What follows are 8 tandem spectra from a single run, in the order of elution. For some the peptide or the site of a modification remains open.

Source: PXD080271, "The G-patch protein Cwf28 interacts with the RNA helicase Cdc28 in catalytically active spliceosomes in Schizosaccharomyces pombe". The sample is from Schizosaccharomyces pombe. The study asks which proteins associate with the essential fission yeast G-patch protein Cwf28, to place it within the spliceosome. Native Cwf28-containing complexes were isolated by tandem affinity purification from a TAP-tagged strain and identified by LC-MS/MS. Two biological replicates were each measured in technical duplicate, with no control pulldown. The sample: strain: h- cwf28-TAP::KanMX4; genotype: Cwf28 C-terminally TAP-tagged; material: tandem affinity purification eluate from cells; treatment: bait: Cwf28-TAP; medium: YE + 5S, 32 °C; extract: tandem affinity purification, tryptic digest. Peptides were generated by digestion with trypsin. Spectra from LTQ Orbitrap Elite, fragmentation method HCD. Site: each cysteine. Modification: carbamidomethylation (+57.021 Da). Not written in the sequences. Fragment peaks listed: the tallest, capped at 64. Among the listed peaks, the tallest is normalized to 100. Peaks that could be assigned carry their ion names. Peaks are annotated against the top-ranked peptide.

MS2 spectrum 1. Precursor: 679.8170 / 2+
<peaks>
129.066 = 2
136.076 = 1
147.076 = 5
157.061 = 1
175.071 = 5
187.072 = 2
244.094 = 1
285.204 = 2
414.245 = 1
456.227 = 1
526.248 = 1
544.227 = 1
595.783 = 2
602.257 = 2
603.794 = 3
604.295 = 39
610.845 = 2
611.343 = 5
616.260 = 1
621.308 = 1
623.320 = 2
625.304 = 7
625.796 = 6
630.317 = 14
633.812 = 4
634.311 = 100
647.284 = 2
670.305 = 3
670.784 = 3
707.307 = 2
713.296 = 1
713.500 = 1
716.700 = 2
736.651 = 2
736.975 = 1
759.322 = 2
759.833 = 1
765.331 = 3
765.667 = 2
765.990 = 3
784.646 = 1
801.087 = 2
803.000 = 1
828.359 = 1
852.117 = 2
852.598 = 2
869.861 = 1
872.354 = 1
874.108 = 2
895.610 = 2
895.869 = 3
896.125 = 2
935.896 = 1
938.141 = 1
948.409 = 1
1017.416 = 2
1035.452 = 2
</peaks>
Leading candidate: unknown

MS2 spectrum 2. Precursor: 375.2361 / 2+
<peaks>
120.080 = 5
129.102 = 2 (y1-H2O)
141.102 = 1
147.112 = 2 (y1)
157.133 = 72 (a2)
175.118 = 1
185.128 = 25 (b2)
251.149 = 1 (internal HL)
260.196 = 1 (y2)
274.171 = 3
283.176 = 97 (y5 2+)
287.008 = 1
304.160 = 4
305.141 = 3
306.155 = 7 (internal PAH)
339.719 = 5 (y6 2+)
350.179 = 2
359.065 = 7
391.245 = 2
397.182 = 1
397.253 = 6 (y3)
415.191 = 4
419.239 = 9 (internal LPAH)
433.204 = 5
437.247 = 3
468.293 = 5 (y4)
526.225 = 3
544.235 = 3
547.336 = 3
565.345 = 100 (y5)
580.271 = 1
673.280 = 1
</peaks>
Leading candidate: ALPAHLK
Posterior probability: 98%
Monoisotopic mass: 748.4596 Da
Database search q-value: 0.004
Protein: Pre-mRNA-splicing factor cwf15 (cwf15, P78794)
Taxon: Schizosaccharomyces pombe
Residues the ladder does not order: none
Looks chimeric with: EREEFEER, charge 3, m/z 375.17; its peaks: 175.118 y1, 304.160 y2, 415.191 b3, 433.204 y3, 544.235 b4, 580.271 y4

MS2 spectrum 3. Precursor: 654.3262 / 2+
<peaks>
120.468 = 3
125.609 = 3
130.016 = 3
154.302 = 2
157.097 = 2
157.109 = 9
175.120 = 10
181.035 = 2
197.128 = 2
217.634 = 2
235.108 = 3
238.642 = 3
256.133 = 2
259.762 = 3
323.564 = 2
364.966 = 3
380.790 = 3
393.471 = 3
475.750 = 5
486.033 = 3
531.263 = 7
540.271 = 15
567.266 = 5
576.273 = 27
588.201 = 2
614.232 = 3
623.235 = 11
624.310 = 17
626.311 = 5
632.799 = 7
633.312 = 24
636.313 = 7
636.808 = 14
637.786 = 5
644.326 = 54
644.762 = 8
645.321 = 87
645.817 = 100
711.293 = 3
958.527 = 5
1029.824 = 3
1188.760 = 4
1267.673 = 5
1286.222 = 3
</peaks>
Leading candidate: unknown

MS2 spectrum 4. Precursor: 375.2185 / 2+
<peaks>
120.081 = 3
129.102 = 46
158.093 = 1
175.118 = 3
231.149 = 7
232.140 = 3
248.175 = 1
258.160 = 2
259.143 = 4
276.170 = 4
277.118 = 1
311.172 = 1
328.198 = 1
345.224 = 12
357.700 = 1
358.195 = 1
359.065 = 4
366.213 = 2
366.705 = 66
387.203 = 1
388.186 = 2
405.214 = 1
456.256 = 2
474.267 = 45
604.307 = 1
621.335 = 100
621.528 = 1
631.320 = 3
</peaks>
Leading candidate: unknown

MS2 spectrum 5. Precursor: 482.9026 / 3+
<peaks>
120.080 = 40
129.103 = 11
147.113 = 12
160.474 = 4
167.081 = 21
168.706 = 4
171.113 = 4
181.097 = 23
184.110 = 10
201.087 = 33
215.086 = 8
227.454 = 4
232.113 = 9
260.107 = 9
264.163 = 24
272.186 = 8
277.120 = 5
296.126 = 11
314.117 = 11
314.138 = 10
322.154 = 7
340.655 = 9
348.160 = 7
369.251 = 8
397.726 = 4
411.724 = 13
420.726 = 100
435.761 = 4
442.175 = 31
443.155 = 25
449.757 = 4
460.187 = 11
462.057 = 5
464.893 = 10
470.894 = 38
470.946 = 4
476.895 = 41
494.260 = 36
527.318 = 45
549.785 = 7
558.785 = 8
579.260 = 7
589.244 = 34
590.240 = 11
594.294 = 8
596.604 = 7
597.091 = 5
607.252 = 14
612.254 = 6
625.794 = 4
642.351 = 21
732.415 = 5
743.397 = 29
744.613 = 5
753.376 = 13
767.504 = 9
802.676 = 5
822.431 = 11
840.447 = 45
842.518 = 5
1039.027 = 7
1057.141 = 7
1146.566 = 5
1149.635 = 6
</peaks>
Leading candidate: no reliable match

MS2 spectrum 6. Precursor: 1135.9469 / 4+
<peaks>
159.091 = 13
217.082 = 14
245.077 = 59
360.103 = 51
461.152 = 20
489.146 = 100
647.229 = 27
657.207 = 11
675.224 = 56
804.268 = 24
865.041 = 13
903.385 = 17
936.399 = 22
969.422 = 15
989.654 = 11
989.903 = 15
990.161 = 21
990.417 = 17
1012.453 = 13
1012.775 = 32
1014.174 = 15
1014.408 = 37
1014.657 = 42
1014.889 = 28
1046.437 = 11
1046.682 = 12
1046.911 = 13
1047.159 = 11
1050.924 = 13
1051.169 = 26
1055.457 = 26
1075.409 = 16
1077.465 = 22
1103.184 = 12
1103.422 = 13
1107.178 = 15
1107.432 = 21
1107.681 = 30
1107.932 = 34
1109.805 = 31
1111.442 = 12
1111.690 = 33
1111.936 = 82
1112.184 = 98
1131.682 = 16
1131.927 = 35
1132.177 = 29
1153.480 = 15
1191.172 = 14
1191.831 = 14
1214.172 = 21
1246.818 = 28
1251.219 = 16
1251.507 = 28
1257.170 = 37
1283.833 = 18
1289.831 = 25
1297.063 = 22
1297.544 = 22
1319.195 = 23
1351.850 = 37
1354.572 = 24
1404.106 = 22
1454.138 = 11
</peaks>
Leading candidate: unknown

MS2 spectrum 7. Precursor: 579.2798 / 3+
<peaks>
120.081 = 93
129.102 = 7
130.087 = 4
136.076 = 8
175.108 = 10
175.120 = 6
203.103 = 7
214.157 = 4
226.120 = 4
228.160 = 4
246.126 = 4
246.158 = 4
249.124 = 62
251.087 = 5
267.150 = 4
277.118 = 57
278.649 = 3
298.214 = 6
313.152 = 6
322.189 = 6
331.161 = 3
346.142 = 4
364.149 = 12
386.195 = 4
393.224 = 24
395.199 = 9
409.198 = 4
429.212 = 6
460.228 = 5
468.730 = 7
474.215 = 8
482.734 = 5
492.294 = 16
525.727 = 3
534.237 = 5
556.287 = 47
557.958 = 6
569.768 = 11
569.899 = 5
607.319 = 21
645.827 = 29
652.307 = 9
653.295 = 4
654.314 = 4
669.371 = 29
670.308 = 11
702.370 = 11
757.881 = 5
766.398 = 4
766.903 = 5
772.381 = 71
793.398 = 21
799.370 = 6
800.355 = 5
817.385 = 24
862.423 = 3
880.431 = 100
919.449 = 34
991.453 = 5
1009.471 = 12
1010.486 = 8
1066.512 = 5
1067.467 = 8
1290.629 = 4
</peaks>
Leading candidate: unidentified

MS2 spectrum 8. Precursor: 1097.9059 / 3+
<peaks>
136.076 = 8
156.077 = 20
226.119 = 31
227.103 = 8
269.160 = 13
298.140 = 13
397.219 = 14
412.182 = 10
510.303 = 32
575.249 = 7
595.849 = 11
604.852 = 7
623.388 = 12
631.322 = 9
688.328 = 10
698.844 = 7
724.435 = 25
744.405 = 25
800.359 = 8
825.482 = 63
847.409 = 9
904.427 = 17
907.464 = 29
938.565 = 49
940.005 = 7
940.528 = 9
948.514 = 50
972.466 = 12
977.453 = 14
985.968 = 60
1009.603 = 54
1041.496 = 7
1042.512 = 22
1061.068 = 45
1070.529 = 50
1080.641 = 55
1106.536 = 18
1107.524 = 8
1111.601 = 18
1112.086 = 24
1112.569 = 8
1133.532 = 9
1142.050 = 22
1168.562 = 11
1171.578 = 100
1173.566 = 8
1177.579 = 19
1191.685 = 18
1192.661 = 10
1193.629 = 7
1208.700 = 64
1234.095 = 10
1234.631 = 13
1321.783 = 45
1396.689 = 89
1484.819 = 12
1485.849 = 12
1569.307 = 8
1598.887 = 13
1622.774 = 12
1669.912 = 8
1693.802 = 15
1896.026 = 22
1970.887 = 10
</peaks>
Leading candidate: unidentified